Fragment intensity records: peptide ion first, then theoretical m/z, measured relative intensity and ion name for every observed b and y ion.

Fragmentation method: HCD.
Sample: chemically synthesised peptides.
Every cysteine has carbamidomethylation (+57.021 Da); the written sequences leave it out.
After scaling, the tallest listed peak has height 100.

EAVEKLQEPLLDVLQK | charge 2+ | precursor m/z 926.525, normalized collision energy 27
#1 925.572 (100) (y8)
#2 1295.757 (53) (y11)
#3 670.377 (51) (b6)
#4 1182.673 (47) (y10)
#5 927.478 (46) (b8)
#6 1054.614 (38) (y9)
#7 487.324 (35) (y4)
#8 388.255 (30) (y3)
#9 712.430 (30) (y12 2+)
#10 798.436 (25) (b7)
#11 429.198 (24) (b4)
#12 275.171 (23) (y2)
#13 776.951 (22) (y13 2+)
#14 602.351 (21) (y5)
#15 683.367 (19) (b12 2+)
#16 201.087 (17) (b2)
#17 300.155 (17) (b3)
#18 826.485 (17) (y14 2+)
#19 557.293 (16) (b5)
#20 147.113 (14) (y1)
#21 1365.726 (14) (b12)
#22 1577.879 (13) (b14)
#23 715.435 (10) (y6)
#24 1423.852 (10) (y12)
#25 1464.794 (10) (b13)
#26 862.004 (8) (y15 2+)
#27 1250.699 (7) (b11)
#28 732.901 (6) (b13 2+)
#29 1137.615 (5) (b10)
#30 1552.895 (5) (y13)
#31 569.311 (4) (b10 2+)
#32 853.472 (3) (b15 2+)
#33 1705.937 (3) (b15)
#34 828.519 (2) (y7)
#35 1024.531 (2) (b9)
#36 789.443 (1) (b14 2+)

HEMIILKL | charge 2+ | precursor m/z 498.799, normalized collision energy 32
#1 624.317 (100) (b5)
#2 511.233 (94) (b4)
#3 260.197 (49) (y2)
#4 267.109 (48) (b2)
#5 398.149 (37) (b3)
#6 737.401 (36) (b6)
#7 132.102 (9) (y1)
#8 373.281 (9) (y3)
#9 730.490 (6) (y6)
#10 486.365 (4) (y4)
#11 859.532 (4) (y7)
#12 433.252 (2) (b7 2+)

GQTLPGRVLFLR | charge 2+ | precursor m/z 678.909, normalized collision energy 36
#1 175.119 (100) (y1)
#2 287.135 (96) (b3)
#3 186.087 (72) (b2)
#4 957.599 (24) (y8)
#5 479.303 (22) (y8 2+)
#6 922.547 (19) (b9)
#7 1069.615 (17) (b10)
#8 1182.699 (17) (b11)
#9 535.845 (15) (y9 2+)
#10 548.355 (11) (y4)
#11 647.424 (11) (y5)
#12 288.203 (9) (y2)
#13 586.369 (9) (y10 2+)
#14 435.271 (7) (y3)
#15 400.219 (4) (b4)
#16 710.394 (4) (b7)
#17 809.463 (4) (b8)

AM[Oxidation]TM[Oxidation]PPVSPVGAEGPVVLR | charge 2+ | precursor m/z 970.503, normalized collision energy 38
#1 737.425 (100) (y15 2+)
#2 1093.636 (99) (y11)
#3 1473.842 (88) (y15)
#4 1180.668 (74) (y12)
#5 640.414 (56) (y6)
#6 320.127 (46) (b3)
#7 1376.790 (42) (y14)
#8 897.515 (39) (y9)
#9 219.080 (31) (b2)
#10 175.119 (18) (y1)
#11 1279.737 (14) (y13)
#12 769.457 (13) (y7)
#13 467.163 (9) (b4)
#14 547.322 (9) (y11 2+)
#15 840.494 (9) (y8)
#16 688.898 (8) (y14 2+)
#17 996.584 (8) (y10)
#18 288.203 (7) (y2)
#19 583.393 (7) (y5)
#20 387.271 (3) (y3)
#21 590.838 (2) (y12 2+)

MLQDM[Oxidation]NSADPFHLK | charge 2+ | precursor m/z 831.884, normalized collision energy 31
#1 641.377 (100) (y5)
#2 397.256 (24) (y3)
#3 914.473 (21) (y8)
#4 245.132 (17) (b2)
#5 1028.516 (17) (y9)
#6 260.197 (15) (y2)
#7 756.404 (15) (y6)
#8 827.441 (15) (y7)
#9 1290.578 (15) (y11)
#10 147.113 (10) (y1)
#11 488.217 (9) (b4)
#12 373.190 (8) (b3)
#13 1175.551 (8) (y10)
#14 1022.392 (7) (b9)
#15 709.822 (4) (y12 2+)
#16 766.364 (4) (y13 2+)
#17 544.324 (3) (y4)
#18 1418.637 (2) (y12)

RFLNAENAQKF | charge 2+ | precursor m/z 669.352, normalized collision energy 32
#1 1044.522 (100) (b9)
#2 916.464 (62) (b8)
#3 294.181 (57) (y2)
#4 845.426 (56) (b7)
#5 731.383 (51) (b6)
#6 602.341 (28) (b5)
#7 531.304 (18) (b4)
#8 458.735 (16) (b8 2+)
#9 417.261 (12) (b3)
#10 423.217 (10) (b7 2+)
#11 166.086 (6) (y1)
#12 304.177 (5) (b2)
#13 366.195 (5) (b6 2+)
#14 301.674 (4) (b5 2+)
#15 422.240 (3) (y3)
#16 493.277 (2) (y4)
#17 586.812 (2) (b10 2+)
#18 607.320 (2) (y5)
#19 1172.617 (2) (b10)

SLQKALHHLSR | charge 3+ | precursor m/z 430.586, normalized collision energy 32
#1 512.294 (100) (y4)
#2 256.651 (88) (y4 2+)
#3 375.235 (70) (y3)
#4 481.288 (67) (y8 2+)
#5 649.353 (52) (y5)
#6 833.474 (47) (y7)
#7 325.180 (42) (y5 2+)
#8 417.241 (34) (y7 2+)
#9 175.119 (29) (y1)
#10 262.151 (26) (y2)
#11 762.437 (24) (y6)
#12 201.123 (22) (b2)
#13 545.317 (17) (y9 2+)
#14 778.457 (16) (b7)
#15 381.722 (13) (y6 2+)
#16 528.314 (13) (b5)
#17 641.398 (6) (b6)
#18 329.182 (3) (b3)
#19 601.859 (3) (y10 2+)
#20 961.569 (3) (y8)
#21 458.262 (2) (b8 2+)
#22 321.203 (1) (b6 2+)
#23 389.732 (1) (b7 2+)
#24 457.277 (1) (b4)